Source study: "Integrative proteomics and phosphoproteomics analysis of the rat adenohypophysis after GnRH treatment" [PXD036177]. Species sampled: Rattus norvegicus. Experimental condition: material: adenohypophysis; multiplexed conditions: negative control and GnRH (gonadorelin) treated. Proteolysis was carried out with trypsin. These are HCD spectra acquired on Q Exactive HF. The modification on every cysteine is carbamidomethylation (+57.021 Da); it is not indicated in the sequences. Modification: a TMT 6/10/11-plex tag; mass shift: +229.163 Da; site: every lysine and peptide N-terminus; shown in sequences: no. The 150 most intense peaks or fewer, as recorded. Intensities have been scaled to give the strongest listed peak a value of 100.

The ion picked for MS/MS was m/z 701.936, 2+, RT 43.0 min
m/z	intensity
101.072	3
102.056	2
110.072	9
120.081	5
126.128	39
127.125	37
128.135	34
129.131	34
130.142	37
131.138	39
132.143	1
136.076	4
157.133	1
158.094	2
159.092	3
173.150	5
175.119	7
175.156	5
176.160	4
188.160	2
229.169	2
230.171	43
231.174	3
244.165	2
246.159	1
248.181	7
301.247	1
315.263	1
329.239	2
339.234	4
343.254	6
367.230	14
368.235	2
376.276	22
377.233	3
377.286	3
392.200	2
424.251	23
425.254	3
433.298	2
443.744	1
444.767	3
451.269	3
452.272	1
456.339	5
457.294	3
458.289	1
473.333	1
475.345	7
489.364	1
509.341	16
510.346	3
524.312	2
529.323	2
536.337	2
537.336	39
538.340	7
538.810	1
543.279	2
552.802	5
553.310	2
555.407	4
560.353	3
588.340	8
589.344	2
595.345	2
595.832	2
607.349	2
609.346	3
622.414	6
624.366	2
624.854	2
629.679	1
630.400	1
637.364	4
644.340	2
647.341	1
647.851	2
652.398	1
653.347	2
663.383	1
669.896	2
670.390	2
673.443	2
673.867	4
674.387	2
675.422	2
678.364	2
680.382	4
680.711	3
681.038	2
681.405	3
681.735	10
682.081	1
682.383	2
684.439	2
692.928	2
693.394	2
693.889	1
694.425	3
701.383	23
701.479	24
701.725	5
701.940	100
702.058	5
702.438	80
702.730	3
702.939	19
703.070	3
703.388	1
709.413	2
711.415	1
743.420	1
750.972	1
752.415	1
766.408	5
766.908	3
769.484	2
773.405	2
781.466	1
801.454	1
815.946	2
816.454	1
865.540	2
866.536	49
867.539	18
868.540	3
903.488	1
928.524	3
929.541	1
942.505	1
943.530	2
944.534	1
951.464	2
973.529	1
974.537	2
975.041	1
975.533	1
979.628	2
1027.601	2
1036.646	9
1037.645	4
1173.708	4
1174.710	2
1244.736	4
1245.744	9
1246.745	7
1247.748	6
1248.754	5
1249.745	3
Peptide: HGIPFFVK
Certainty: secure, 99%
Runners-up: none
Modifications: only the fixed ones
Chemical formula: C64[13C]8H109N13[15N]2O13
Matched intensity: 68%
Observed mass: 1401.857 Da
Peak labels:
immonium H	110.072
immonium F	120.081
tag reporter	126.128
tag reporter	127.125
tag reporter	128.135
tag reporter	129.131
tag reporter	130.142
tag reporter	131.138
tag reporter isotope	132.143
tag ion	230.171
tag ion isotope	231.174
a_1	339.234
b_1	367.230
b_1 isotope	368.235
y_1	376.276
internal PFF	392.200
b_2	424.251
b_2 isotope	425.254
y_2	475.345
a_3	509.341
a_3 isotope	510.346
b_3	537.336
b_3 isotope	538.340
y_3	622.414
parent-H2O++	692.928
parent++	701.940
parent++ isotope	702.438
parent++ 2nd isotope	702.939
y_4	769.484
y_5	866.536
y_5 isotope	867.539
y_5 2nd isotope	868.540
b_6	928.524
y_6	979.628
b_7	1027.601
y_7	1036.646
y_7 isotope	1037.645